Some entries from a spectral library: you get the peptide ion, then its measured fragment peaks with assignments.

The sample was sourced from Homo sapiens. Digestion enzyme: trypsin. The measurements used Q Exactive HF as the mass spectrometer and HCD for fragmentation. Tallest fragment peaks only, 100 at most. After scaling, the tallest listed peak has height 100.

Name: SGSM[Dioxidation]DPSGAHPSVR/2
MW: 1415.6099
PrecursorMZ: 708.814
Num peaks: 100
101.0712 5
110.0717 27 Imm-H
128.0706 5
129.1023 43
130.0866 7
136.0759 6
145.0607 5 b2
147.1131 11
157.1087 5 y1-H2O
158.0918 5 y1-NH3
172.0721 5
175.1191 39 y1
221.1034 6
232.0969 5 b3
232.1406 100
233.0599 6
251.0710 4
262.1398 6
267.1081 5
274.1875 5 y2
285.1620 15
301.1291 15
303.1413 6
303.3939 6
313.1525 5 PSGA internal
330.1418 7
347.1682 11
351.2021 6
361.2195 6 y3
366.0976 9 SM[Dioxidation]D internal
367.2002 5
368.2012 7
377.1144 9 b4-H2O
380.2098 9
395.1227 5 b4
405.7161 6 y8²⁺
414.1776 12
425.2014 10
429.1864 7
441.2509 5 y4-NH3
443.2135 5
449.2136 4
450.2098 6 PSGAH internal
454.2429 45 y9²⁺
458.2736 76 y4
459.2707 11
478.2068 23
479.2263 5
492.1405 11 b5-H2O
496.2577 8
510.1484 19 b5
549.2520 8
558.2927 5
593.2701 6 y11²⁺
595.3365 31 y5
596.2927 11
597.7858 6
611.3459 6
612.8215 7
613.7520 5
619.3217 5
626.8203 7
636.7886 11 y12²⁺
642.8110 8
644.3341 11
645.2911 6
655.2955 5
655.8420 14
656.3271 10
664.2630 5
665.3003 10 y13²⁺
680.3633 6
681.3724 12
683.8018 8
690.3093 15
691.3350 38
692.3255 13
694.2943 11
699.3376 13
699.8219 17
700.3133 20
723.3942 16 y7
810.4225 15 y8
822.2933 8 b9
885.3981 6
907.4728 83 y9
931.3680 11
959.3480 25 b10
960.3680 5
976.5259 7
978.5157 7
989.5062 5
1022.4943 15 y10
1023.5168 5
1028.4644 6
1097.5150 5
1113.5725 8
1114.5684 9
1115.5892 14
1117.5708 6
Conf.: 0.90

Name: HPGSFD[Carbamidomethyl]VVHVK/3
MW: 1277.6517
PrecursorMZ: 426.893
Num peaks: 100
101.0712 3
110.0633 3
110.0716 47 Imm-H
112.0871 6
120.0810 18 Imm-F
127.0867 7
128.0342 3
129.0658 3
129.1024 30 y1-H2O
130.0865 14 y1-NH3
132.0769 7
136.0759 8
140.0814 3
141.1022 37
143.1180 58
145.0610 7
147.1129 27 y1
155.0809 8
158.0919 5
159.1126 3
169.0972 47
171.1131 34
175.1190 26
197.1290 9
199.1800 5
200.1036 2
205.4620 6
209.1392 7
215.1387 5
227.1751 3
228.1336 6
230.1131 4
235.1202 10 b2
237.1353 16
240.1349 3
242.1141 3
246.1819 12 y2
257.1740 10
260.1971 3
268.1655 16
271.1494 3
271.1787 4
274.1292 3 b3-H2O
288.2035 3
291.1922 3 y5²⁺
294.1808 4
297.1936 3
303.4138 3
319.1121 7
321.1093 8
336.2054 8
337.1859 7
339.2408 3
341.2191 100
345.2515 3
361.1612 3 b4-H2O
366.7277 2
367.2340 12
375.2355 7
379.1746 4 b4
383.2413 9 y3
395.2383 4
396.7409 8
409.2060 4
416.2806 2
436.2561 18
446.2713 4
447.2739 4
476.2593 2
482.3097 12 y4
484.3207 4
503.2959 7
504.2975 7
508.2328 6 b5-H2O
513.3403 87
518.2850 2
521.2510 2
526.2421 11 b5
535.3241 10
555.2849 5
564.3268 8
581.3774 19 y5
584.2803 2
584.3755 22
592.2853 3
602.3013 4
608.3068 4
609.3109 9
626.3263 7
649.4134 5
656.3718 2
677.4079 8
681.4305 62
698.2884 6 b6
699.3693 9
715.4411 2
724.3994 5
752.4664 4
753.4274 5 y6
1044.5583 3 y9
Conf.: 0.90